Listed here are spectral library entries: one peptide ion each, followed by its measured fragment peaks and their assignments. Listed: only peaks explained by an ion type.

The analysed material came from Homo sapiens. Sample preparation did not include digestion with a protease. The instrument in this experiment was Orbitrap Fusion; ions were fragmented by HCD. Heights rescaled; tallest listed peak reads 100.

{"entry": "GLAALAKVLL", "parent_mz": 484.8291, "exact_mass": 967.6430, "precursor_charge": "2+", "MZ": [84.081,86.096,115.086,132.102,143.081,143.118,157.133,171.113,185.128,185.165,200.139,213.160,242.150,245.186,256.166,285.192,299.208,313.187,313.223,327.203,328.739,341.255,369.250,384.261,398.276,399.776,412.292,419.282,426.271,469.312,472.349,475.823,497.308,543.387,625.404,656.470,706.462,724.471,727.507,798.544,837.554], "relInt": [12,95,6,35,6,100,6,55,6,6,16,5,34,12,13,6,5,19,5,5,3,3,4,2,7,9,14,6,15,2,10,7,8,33,3,26,2,32,18,21,31], "ann": ["K-NH3 immonium","L/I immonium","AA-CO internal","y1","AA internal","a2","LA-CO internal","b2","LA internal","VL-CO internal","AK internal","VL internal","b3","y2","LAA internal","a4","AKV internal","b4","LAK internal","AALA internal","y6++","KVL internal","LAAL internal","ALAK internal","a5","y8++","LAKV internal","b9++","b5","a6","y4","prec-H2O++","b6","y5","b7","y6","b8-H2O","b8","y7","y8","b9"]}
Conf.: 99%

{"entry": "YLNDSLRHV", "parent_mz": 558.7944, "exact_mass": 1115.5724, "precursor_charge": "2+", "MZ": [86.097,87.056,88.040,110.072,112.087,136.077,183.115,201.124,230.079,249.162,255.147,277.157,357.228,420.723,477.266,550.287,611.368,726.396,823.413,840.440,862.449,953.524], "relInt": [41,4,2,16,4,100,3,2,3,44,10,11,3,11,7,11,24,19,4,62,6,9], "ann": ["L/I immonium","N immonium","D immonium","H immonium","R-NH3 immonium","Y immonium","SL-H2O internal","SL internal","ND internal","a2","y2","b2","SLR internal","y7++","y8++","prec-NH3++","y5","y6","y7-NH3","y7","b7","y8"]}
Conf.: 99%